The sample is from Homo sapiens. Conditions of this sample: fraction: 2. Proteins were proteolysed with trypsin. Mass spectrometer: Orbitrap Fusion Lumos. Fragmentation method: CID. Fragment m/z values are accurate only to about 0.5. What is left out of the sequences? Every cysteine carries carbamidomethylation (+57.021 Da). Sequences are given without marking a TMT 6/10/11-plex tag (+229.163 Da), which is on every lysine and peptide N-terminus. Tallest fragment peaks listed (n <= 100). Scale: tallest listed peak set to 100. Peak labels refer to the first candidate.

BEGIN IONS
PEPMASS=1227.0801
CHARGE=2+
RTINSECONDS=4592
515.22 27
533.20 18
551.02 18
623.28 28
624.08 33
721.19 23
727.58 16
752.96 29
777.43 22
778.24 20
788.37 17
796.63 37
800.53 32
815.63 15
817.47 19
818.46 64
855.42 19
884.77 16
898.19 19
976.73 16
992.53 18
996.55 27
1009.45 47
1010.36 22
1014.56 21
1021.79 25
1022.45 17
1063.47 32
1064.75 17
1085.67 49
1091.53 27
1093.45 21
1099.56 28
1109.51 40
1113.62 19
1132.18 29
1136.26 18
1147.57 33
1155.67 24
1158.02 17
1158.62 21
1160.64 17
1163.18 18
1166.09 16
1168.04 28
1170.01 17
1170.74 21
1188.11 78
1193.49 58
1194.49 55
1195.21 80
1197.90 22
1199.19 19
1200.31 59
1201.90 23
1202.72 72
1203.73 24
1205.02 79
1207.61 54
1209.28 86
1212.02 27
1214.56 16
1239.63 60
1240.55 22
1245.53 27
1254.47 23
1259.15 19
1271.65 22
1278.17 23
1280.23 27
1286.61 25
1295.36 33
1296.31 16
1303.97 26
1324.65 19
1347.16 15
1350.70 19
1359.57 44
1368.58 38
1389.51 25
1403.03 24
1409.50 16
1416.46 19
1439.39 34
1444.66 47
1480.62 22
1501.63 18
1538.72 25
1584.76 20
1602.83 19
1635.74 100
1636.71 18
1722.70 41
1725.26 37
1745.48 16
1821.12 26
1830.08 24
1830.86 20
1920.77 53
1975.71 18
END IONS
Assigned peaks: 515.22 = b3-H2O, 533.20 = b3, 721.19 = y6-NH3, 800.53 = b6-H2O, 818.46 = b6, 996.55 = b8-H2O, 1009.45 = y9, 1010.36 = y9 iso1, 1014.56 = b8, 1085.67 = b9, 1214.56 = b10, 1239.63 = y11, 1240.55 = y11 iso1, 1368.58 = y12, 1439.39 = y13, 1444.66 = b12, 1501.63 = b13, 1538.72 = y14, 1584.76 = b14-H2O, 1602.83 = b14, 1635.74 = y15, 1636.71 = y15 iso1, 1722.70 = y16, 1920.77 = y18
Best match: ESSPTSPVAETEGTIMEESSR (0.99)
Molecular formula: C97[13C]4H166N25[15N]O42S | Error: -0.9 ppm | Matched intensity: 28% | Source protein: E3 ubiquitin-protein ligase UBR2 (UBR2, Q8IWV8) | Residues: 1004-1024 | Neutral mass: 2452.146 Da